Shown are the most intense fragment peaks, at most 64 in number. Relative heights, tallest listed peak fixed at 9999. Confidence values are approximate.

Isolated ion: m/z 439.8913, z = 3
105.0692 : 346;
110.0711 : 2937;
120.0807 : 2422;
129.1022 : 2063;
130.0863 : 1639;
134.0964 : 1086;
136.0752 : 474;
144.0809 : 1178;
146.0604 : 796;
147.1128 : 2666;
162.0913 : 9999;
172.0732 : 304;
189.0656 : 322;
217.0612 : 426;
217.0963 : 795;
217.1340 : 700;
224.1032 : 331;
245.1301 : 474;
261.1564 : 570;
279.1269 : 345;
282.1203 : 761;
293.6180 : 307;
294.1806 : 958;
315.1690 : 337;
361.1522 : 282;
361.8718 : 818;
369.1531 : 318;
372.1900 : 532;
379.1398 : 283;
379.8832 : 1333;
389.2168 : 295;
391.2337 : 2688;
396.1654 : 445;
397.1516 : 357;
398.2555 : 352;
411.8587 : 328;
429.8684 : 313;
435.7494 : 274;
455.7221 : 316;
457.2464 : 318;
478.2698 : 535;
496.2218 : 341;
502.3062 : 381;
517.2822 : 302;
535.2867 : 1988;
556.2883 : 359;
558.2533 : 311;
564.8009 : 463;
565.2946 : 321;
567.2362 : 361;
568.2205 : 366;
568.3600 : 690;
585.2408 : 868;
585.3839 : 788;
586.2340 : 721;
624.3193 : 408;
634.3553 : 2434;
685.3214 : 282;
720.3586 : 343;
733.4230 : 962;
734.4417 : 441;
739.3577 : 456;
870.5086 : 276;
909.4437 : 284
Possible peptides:
#1 [+42.0106]-FNGSHVVGSPFK, probability 0.99
PTMs: acetylation on the N-terminus
Theoretical neutral mass: 1316.6513 Da
Matched intensity: 65%
From protein: Filamin-B (FLNB, O75369)
Residues: 2361-2372
Order not fixed by the main ion series: F1-G3
Annotation: {"imm H": 110.07, "imm F": 120.08, "y1-H2O": 129.10, "y1-NH3": 130.09, "y1": 147.11, "a1": 162.09, "internal NG": 172.07, "internal PF-CO": 217.13, "internal PF": 245.13, "internal GSH": 282.12, "y2": 294.18, "b3": 361.15, "y3": 391.23, "internal NGSH": 396.17, "y8++": 435.75, "y4": 478.27, "y5-H2O": 517.28, "y5": 535.29, "b5-H2O": 567.24, "b5-NH3": 568.22, "b5": 585.24, "y6": 634.36, "y7": 733.42}

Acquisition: Species sampled: Homo sapiens. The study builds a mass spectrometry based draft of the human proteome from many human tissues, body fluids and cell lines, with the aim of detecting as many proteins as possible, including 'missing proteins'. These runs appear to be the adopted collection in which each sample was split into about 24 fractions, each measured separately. The proteins were cleaved with trypsin. Fragmentation mode: HCD.